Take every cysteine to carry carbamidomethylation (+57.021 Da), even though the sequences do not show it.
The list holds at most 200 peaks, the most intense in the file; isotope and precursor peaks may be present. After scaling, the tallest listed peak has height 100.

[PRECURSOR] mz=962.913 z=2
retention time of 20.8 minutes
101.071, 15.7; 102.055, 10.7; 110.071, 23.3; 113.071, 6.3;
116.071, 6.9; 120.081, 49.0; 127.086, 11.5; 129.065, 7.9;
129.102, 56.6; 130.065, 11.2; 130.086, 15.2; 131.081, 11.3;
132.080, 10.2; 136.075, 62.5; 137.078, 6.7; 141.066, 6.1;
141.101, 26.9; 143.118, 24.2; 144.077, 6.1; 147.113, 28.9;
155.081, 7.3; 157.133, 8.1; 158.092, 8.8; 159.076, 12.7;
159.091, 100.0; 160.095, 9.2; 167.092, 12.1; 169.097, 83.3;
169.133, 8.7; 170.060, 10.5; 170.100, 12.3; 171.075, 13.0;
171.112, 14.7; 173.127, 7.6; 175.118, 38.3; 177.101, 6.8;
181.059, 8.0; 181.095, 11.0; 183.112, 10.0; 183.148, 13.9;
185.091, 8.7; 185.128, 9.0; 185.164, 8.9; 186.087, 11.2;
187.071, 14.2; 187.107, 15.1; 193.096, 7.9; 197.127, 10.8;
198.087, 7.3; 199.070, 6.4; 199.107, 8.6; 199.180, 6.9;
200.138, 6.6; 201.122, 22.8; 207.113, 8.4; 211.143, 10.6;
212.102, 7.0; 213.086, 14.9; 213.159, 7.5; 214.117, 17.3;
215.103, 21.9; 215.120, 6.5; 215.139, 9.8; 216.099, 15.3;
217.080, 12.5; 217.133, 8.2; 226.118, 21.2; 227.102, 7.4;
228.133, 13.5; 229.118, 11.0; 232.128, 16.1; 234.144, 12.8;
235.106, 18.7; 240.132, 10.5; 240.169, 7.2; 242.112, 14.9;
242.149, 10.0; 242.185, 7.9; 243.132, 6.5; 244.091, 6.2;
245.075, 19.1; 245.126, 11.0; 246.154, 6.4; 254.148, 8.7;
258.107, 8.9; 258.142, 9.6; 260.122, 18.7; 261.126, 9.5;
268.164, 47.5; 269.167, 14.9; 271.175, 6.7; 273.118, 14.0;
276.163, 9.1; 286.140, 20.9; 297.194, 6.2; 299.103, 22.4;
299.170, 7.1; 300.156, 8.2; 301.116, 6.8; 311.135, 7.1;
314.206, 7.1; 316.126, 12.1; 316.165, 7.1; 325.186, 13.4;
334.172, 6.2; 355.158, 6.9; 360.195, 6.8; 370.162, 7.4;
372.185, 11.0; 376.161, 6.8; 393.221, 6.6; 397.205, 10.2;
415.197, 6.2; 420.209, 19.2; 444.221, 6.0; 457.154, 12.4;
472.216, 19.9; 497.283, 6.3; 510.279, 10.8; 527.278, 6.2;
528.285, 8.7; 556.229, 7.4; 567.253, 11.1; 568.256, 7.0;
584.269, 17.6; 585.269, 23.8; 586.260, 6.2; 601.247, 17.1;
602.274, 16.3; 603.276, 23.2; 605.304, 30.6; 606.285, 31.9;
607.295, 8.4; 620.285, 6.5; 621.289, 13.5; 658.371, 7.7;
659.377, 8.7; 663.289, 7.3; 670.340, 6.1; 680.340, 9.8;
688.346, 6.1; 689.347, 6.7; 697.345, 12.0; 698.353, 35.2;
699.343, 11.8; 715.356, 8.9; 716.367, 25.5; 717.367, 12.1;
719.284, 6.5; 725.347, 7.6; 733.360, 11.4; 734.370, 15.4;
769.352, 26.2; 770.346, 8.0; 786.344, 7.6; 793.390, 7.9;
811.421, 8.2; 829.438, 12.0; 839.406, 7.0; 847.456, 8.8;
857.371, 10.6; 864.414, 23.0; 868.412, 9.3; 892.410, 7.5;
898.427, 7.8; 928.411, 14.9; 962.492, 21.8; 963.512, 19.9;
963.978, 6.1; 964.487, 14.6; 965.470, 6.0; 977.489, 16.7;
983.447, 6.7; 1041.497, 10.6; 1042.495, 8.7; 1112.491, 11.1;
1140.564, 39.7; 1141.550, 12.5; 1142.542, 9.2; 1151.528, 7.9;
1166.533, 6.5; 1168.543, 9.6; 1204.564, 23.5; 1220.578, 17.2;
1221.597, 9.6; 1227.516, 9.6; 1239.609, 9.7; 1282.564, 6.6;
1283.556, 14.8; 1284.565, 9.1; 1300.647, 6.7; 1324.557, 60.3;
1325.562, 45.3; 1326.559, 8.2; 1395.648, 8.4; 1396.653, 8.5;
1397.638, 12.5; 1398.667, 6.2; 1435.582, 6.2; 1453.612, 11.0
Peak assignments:
| m/z | ion |
|---|---|
| 102.055 | immonium E |
| 129.102 | y1-H2O |
| 130.086 | y1-NH3 |
| 136.075 | immonium Y |
| 137.078 | immonium Y iso1 |
| 147.113 | y1 |
| 159.076 | a2 |
| 159.091 | immonium W |
| 160.095 | immonium W iso1 |
| 187.071 | b2 |
| 258.142 | a3 |
| 286.140 | b3 |
| 415.197 | internal VWE |
| 420.209 | y4 |
| 444.221 | a4 |
| 457.154 | internal PDED |
| 472.216 | b4 |
| 606.285 | y5 |
| 719.284 | internal PDEDVY |
| 769.352 | y6 |
| 868.412 | y7 |
| 983.447 | y8 |
| 1112.491 | y9 |
| 1227.516 | y10 |
| 1324.557 | y11 |
| 1325.562 | y11 iso1 |
| 1326.559 | y11 iso2 |
| 1435.582 | y12-H2O |
| 1453.612 | y12 |
Best hit: ADVWEPDEDVYWGSEK
Certainty: 0.99
Molecular formula: C87H117N19O31 | Monoisotopic mass: 1923.8163 Da | Intensity explained: 23% | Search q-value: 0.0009 | Measured neutral mass: 1923.811 Da | Order not fixed by the main ion series: A1-D2, G13-E15

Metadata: Proteolytic enzyme: trypsin. Spectra were acquired by HCD fragmentation; the instrument was Q Exactive HF.